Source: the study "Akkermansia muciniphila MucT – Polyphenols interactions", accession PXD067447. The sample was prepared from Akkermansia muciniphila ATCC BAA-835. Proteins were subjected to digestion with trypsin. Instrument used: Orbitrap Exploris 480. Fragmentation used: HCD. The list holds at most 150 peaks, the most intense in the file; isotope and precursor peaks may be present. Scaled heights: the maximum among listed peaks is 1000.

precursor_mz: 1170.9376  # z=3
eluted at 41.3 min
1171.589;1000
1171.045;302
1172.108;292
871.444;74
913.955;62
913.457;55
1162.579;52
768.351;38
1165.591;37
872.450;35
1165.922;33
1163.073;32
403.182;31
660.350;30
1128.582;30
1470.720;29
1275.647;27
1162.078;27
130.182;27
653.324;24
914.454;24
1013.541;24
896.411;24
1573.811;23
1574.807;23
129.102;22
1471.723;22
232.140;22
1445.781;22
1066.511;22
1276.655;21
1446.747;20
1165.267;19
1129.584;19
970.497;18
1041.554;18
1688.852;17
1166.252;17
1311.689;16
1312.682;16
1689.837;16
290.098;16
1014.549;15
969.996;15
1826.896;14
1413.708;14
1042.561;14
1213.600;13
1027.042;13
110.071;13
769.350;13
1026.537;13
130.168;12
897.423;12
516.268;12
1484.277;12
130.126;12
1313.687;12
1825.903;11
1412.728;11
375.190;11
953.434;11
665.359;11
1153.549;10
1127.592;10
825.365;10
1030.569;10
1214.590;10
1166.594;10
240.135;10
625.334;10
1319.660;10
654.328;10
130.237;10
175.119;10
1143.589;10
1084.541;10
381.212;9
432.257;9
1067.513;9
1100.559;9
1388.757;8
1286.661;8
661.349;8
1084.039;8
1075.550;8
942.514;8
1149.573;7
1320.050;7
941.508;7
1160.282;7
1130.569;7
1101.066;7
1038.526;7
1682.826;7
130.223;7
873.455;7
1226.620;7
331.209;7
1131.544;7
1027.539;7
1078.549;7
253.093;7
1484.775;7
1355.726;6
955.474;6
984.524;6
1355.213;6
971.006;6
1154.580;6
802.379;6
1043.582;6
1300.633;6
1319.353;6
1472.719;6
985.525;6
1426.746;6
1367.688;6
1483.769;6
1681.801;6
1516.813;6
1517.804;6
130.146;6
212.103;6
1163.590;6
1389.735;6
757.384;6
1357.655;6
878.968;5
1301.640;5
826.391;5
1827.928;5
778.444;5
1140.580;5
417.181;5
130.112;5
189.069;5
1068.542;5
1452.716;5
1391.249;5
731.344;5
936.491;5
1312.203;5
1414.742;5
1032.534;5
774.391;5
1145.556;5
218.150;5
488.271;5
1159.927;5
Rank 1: no reliable match
Precursor neutral mass: 3509.791 Da